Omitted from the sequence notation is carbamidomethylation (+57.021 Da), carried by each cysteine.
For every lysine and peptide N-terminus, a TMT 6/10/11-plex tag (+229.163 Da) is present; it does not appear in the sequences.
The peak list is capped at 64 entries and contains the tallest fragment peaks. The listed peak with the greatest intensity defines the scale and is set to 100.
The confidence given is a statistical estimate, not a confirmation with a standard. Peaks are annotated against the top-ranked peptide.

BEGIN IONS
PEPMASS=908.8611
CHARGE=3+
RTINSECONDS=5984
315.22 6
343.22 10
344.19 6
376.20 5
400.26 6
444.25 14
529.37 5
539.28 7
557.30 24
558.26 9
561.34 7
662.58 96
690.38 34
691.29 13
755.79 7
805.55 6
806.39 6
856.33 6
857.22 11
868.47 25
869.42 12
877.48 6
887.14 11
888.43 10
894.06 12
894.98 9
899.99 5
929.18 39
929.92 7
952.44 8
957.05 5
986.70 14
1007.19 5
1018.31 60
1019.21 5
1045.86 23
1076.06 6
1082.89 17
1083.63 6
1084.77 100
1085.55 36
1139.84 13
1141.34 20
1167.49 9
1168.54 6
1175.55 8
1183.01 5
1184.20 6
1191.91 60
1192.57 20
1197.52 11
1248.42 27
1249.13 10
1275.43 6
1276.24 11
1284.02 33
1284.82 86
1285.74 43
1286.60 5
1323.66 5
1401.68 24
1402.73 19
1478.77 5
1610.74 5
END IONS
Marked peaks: no assignments
Candidates: no reliable match
Measured neutral mass: 2723.561 Da

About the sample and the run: The biological material was derived from Homo sapiens. Recorded for this sample: material: formalin-fixed paraffin-embedded tumour tissue; clinical group: soft tissue sarcoma; mixed: 10 sarcoma patient samples plus pooled reference; fraction: high-pH fraction 05. The digesting enzyme was trypsin. MS/MS on Orbitrap Fusion Lumos, fragmentation by CID. The fragment scans are low resolution (about ±0.5 m/z).